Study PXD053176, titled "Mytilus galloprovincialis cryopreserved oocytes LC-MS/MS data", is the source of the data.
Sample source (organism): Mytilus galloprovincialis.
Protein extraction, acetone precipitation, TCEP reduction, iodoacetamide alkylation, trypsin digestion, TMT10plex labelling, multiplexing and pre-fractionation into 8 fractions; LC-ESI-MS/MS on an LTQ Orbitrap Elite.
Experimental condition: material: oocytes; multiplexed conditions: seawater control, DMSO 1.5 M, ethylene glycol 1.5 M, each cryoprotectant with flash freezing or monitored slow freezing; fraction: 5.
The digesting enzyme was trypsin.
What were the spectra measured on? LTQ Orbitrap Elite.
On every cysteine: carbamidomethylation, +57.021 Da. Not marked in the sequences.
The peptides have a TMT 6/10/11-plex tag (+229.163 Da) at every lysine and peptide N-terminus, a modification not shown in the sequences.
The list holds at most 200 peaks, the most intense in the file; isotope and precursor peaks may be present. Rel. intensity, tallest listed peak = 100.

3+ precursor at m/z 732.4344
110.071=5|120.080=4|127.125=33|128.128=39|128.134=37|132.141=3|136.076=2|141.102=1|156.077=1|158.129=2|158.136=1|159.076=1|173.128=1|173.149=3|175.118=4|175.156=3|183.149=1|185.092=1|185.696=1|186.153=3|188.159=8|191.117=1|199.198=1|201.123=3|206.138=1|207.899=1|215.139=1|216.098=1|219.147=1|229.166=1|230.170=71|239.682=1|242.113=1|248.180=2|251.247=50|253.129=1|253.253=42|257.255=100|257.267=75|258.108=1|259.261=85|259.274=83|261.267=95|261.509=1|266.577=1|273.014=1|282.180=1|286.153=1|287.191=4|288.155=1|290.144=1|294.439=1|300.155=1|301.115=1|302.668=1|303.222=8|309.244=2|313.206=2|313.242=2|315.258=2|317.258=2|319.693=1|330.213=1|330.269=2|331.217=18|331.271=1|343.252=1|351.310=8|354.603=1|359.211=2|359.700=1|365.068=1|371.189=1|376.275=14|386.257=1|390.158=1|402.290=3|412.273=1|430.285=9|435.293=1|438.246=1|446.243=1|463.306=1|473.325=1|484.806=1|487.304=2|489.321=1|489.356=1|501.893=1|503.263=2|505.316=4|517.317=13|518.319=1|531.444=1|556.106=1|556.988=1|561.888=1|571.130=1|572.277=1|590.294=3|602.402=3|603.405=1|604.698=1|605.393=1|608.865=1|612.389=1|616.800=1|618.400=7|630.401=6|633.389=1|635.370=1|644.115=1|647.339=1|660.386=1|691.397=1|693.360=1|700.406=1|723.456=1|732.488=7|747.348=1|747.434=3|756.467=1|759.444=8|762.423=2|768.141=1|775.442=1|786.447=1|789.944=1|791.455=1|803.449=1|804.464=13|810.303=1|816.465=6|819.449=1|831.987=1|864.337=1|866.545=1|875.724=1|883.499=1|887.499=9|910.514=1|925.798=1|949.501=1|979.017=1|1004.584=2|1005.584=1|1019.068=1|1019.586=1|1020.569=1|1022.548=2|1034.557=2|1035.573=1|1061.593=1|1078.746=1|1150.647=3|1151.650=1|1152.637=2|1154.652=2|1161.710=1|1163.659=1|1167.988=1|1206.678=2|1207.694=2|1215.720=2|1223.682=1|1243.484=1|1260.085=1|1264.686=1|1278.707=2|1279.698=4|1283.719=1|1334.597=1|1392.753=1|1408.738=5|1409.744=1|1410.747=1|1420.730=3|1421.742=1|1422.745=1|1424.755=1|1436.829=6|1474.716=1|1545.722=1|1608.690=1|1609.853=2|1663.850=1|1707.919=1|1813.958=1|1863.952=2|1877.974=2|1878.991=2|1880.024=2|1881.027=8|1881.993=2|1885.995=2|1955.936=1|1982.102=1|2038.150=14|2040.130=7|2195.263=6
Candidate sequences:
* TVSLEGAFKGELEK (99%)
Calculated mass: 2194.2818 Da
Precursor mass error: -0.2 ppm
Intensity explained: 28%
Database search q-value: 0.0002
Observed mass: 2194.281 Da
Ion assignments:
120.080,Imm-F
127.125,reporter
128.128,reporter
128.134,reporter
230.170,tag ion
303.222,a1
331.217,b1
376.275,y1
402.290,a2
412.273,b2-H2O
430.285,b2
487.304,y2-H2O
489.321,a3
505.316,y2
517.317,b3
518.319,b3 iso1
602.402,a4
603.405,a4 iso1
612.389,b4-H2O
618.400,y3
630.401,b4
759.444,b5
786.447,y5-H2O
804.464,y5
816.465,b6
883.499,y12²⁺
887.499,b7
910.514,b13²⁺
1161.710,y6